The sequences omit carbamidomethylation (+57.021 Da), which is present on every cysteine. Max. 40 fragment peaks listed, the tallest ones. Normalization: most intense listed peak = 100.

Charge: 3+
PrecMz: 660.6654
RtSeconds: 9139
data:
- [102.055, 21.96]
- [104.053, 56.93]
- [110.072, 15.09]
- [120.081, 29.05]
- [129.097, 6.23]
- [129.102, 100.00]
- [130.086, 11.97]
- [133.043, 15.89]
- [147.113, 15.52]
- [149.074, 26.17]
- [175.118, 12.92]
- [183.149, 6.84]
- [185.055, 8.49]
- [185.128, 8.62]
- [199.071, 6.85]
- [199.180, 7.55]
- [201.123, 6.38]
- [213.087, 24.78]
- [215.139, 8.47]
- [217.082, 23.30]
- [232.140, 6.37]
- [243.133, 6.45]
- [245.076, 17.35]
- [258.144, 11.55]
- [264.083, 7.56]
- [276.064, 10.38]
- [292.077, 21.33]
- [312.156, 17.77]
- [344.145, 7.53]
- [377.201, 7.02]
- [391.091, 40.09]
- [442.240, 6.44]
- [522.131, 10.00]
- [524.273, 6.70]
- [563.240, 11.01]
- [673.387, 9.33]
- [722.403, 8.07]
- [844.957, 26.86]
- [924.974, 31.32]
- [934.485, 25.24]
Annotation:
102.055 → imm(E)
104.053 → imm(M)
120.081 → imm(F)
129.102 → y1-H2O
130.086 → y1-NH3
133.043 → imm(C(cam))
147.113 → y1
258.144 → y2-H2O
264.083 → a2
292.077 → b2
312.156 → internal PDV
344.145 → internal DDI
377.201 → y3
391.091 → internal CDD
522.131 → b4
524.273 → y4
673.387 → y12^2+
722.403 → y6
844.957 → y15^2+
924.974 → y16^2+
934.485 → y8
Rank 1: MCDDIIAVKPDVVFTEK
Probability correct: 99%
PTMs: only the fixed ones; Mass error: -0.0 ppm; Explained intensity: 69%; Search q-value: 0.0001; Organism: Brugia malayi; Neutral mass: 1978.974 Da; Residues whose order the peaks leave open: I6-K9, P10-D11, T15-E16

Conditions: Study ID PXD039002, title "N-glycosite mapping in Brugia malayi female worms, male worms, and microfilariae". The sample comes from Brugia malayi. The study maps N-linked glycosylation sites across the proteome of the filarial parasite Brugia malayi at three host stages: adult female worms, adult male worms and microfilariae. Tryptic peptides were deglycosylated with PNGase F in 18O water, either without enrichment (total) or after Fbs1-GYR enrichment of N-glycopeptides. Each stage sample was a pooled lysate analysed in technical triplicate. Sample details: material: whole worms; time: adult male; treatment: PNGase F deglycosylation in 18O water; extract: total tryptic peptides (no enrichment). Peptides were produced with trypsin as the protease. The mass spectrometer was Q Exactive.